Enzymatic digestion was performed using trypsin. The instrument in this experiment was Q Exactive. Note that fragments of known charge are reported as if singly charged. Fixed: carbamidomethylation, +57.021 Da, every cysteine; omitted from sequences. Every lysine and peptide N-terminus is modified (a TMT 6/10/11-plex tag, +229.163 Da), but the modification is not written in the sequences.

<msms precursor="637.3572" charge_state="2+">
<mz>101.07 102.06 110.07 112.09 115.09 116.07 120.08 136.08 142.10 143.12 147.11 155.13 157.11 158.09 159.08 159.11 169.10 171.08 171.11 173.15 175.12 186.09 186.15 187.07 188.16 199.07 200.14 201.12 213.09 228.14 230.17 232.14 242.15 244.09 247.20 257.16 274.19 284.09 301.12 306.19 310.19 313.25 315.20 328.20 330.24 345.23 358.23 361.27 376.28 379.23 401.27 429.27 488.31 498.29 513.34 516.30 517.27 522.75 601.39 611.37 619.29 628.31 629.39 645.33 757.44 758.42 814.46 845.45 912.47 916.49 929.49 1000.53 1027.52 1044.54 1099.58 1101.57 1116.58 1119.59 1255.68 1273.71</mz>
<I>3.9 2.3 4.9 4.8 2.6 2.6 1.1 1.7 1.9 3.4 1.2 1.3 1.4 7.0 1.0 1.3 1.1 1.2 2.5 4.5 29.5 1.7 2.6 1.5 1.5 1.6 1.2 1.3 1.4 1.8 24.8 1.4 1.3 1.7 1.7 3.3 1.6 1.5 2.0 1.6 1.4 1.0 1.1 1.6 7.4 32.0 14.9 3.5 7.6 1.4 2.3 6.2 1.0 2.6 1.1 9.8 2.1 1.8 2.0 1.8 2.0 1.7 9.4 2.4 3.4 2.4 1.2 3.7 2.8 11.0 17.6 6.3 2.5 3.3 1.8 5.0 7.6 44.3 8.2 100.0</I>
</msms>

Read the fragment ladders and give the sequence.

Precursor neutral mass is 1272.700 Da (m/z 637.3572, charge state 2+).

y ladder from the C-terminus, baseline water + proton = 19.018:
y1 175.12: +156.10 = R
y2 274.19: +99.07 = V
y3 345.23: +71.04 = A
y5 517.27: +172.04 = possibly D + G (order not shown)
y6 645.33: +128.06 = Q
y7 758.42: +113.09 = L/I
y8 845.45: +87.03 = S
y9 916.49: +71.04 = A
The last y ion falls 357.22 short of MH+, which corresponds to Q with the terminal +229.16

For the b series, read from the N-terminus and start from a proton (1.007):
b1 358.23: +357.22 = Q with the terminal +229.16
b2 429.27: +71.04 = A
b3 516.30: +87.03 = S
b4 629.39: +113.09 = L/I
b5 757.44: +128.05 = Q
b6 814.46: +57.02 = G
b7 929.49: +115.03 = D
b8 1000.53: +71.04 = A
The whole peptide (MH+ - H2O) lies 255.17 above the last b ion, matching possibly R + V (order not shown)

So the match is QASIQGDAVR, and its mass works out to 1272.699 Da. Caveat: nothing in these steps tells L from I.

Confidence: almost certain, 99%
Labelled peaks: y1 +R at 175.12, y2 +V at 274.19, y3 +A at 345.23, y5 +GD at 517.27, y6 +Q at 645.33, y7 +I at 758.42, y8 +S at 845.45, y9 +A at 916.49, b1 +Q at 358.23, b2 +A at 429.27, b3 +S at 516.30, b4 +I at 629.39, b5 +Q at 757.44, b6 +G at 814.46, b7 +D at 929.49, b8 +A at 1000.53, y1-H2O at 157.11, y1-NH3 at 158.09, y2-NH3 at 257.16, y3-NH3 at 328.20, y6-NH3 at 628.31, b3-H2O at 498.29, b4-H2O at 611.37, b7-NH3 at 912.47, a1 at 330.24, a2 at 401.27, a3 at 488.31, a4 at 601.39, precursor at 1273.71, int GDA at 244.09, int QGD at 301.12, imm. Q at 101.07, imm. R-NH3 at 112.09, whole tag at 230.17